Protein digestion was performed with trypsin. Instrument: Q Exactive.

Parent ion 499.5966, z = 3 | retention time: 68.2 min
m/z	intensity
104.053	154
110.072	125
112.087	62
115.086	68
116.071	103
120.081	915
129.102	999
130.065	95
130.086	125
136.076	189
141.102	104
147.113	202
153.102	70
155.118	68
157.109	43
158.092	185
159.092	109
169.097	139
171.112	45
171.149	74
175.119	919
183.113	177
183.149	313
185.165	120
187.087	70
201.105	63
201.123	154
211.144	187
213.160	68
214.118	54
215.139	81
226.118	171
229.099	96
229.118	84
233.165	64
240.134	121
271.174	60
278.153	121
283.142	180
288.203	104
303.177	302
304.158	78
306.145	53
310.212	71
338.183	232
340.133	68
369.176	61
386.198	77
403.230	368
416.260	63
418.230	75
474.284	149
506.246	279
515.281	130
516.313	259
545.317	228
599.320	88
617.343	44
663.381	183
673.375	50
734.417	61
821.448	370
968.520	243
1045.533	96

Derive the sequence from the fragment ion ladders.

Precursor m/z = 499.5966, charge = 3+, neutral mass = 1495.768 Da.

Series: y; read from: C-terminus; start: water plus a proton (19.018):
y1 175.119: +156.101 = R
y2 304.158: +129.039 = E
y3 403.230: +99.072 = V
y4 516.313: +113.083 = L/I
y5 663.381: +147.068 = F
y6 734.417: +71.036 = A
y7 821.448: +87.031 = S
y8 968.520: +147.072 = F
Delta (MH+ - last y): 528.26 = residues left unassigned

So far the sequence reads [gap 528.26]FSAFLVER, with masses in place of the unread parts. L is written for L/I.

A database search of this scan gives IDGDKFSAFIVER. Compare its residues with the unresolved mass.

528.26 = IDGDK (calculated 528.254)
Calculated mass 1495.767 Da; observed 1495.768 Da.

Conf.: 0.99
Assigned peaks:
immonium R-NH3	112.087
immonium F	120.081
y1-H2O	157.109
y1-NH3	158.092
y1	175.119
a2	201.123
b2	229.118
y2	304.158
int FSA	306.145
y3	403.230
y4	516.313
y5	663.381
y6	734.417
y7	821.448
y8	968.520